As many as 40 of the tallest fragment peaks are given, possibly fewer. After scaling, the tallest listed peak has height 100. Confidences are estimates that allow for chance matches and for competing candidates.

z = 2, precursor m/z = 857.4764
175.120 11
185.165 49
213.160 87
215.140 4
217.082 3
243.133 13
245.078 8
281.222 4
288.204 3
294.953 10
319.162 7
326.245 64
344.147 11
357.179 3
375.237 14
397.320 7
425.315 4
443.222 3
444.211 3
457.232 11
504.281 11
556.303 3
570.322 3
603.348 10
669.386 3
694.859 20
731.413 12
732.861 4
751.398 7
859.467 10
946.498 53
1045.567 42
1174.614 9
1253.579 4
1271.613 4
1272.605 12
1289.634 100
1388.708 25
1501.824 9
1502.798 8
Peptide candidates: {"LVLVN[Deamidated]EVSQQVESLR": "99%"}
Mods: deamidation on N5; Chemical formula: C74H128N20O26; Theoretical neutral mass: 1712.9309 Da; Mass error: +4.3 ppm; Intensity explained: 89%; Backbone bonds with an ion: 13 of 14; From protein: Small RNA 2'-O-methyltransferase (HENMT1, Q5T8I9); Taxon: Homo sapiens
Ion assignments:
175.120	y1
185.165	a2
213.160	b2
217.082	internal-ES
245.078	internal-N[Deamidated]E
288.204	y2
326.245	b3
344.147	internal-VN[Deamidated]E
357.179	internal-QVE
375.237	y3
397.320	a4
425.315	b4
444.211	internal-EVSQ
457.232	internal-LVN[Deamidated]E
504.281	y4
603.348	y5
669.386	b6
694.859	y12 2+
731.413	y6
751.398	y13 2+
859.467	y7
946.498	y8
1045.567	y9
1174.614	y10
1272.605	y11-NH3
1289.634	y11
1388.708	y12

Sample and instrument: The material is from Homo sapiens. For digestion, trypsin was used. The fragmentation method was HCD.